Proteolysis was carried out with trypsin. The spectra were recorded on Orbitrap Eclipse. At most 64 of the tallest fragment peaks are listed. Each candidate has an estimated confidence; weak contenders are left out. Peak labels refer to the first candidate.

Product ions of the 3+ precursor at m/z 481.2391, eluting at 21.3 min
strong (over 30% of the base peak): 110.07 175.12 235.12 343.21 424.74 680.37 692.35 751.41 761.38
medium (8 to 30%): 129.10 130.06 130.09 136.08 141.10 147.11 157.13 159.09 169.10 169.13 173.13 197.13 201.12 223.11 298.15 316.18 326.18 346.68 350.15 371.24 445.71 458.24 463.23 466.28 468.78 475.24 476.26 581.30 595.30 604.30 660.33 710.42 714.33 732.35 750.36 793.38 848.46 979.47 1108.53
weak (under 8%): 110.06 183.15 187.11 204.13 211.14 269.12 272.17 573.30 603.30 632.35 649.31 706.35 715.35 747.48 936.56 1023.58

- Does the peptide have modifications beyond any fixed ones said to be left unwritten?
  The answer is no.

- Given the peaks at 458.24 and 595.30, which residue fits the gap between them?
  Gap of 137.06 observed, consistent with residue mass 137.06 for histidine (H).

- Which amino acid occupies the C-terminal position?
  Arginine (R)

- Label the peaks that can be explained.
  - y1, 175.12
- y3, 343.21
- y4, 458.24
- y5, 595.30
- y5(2+), 298.15
- y6, 692.35
- y6(2+), 346.68
- y8, 979.47
- y9, 1108.53
- y10(2+), 604.30
- b2, 235.12
- b4, 463.23
- b5, 649.31
- b6, 750.36
- b3-18, 316.18
- b6-18, 732.35
- parent-18(3+), 475.24
- int(PA-28), 141.10
- int(PA), 169.10
- int(PV-28), 169.13
- int(PV), 197.13
- int(PHD), 350.15
- imm H, 110.07
- imm W, 159.09

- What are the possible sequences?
  HPVEWTPHDPAR
Probability correct: 0.99
Further peaks fit a co-eluting peptide: LPAVDYKR, 2+, precursor 481.28. Ions: b2 211.14, y3 466.28, y4 581.30, y5 680.37, y6 751.41